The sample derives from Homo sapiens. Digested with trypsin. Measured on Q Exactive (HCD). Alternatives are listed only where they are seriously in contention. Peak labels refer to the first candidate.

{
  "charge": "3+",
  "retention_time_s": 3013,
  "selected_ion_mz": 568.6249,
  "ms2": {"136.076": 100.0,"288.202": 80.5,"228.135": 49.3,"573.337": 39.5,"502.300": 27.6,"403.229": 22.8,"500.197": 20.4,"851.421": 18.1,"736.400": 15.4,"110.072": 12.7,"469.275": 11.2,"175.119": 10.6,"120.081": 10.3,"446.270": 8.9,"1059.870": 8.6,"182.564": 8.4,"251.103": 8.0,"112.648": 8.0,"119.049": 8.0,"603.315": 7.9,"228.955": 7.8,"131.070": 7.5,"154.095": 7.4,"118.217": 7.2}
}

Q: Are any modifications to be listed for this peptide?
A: No modifications to list.

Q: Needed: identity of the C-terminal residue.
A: Arginine, R.

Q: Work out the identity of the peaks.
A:
m/z 175.119: y1 +R
m/z 288.202: y2 +I
m/z 403.229: y3 +D
m/z 502.300: y4 +V
m/z 573.337: y5 +A
m/z 736.400: y6 +Y
m/z 851.421: y7 +D
m/z 228.135: b2 +LN
m/z 469.275: b4 +IQ
m/z 500.197: internal PSEAD
m/z 136.076: imm Y

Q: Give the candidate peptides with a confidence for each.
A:
  LNIQPSEADYAVDIR [0.99]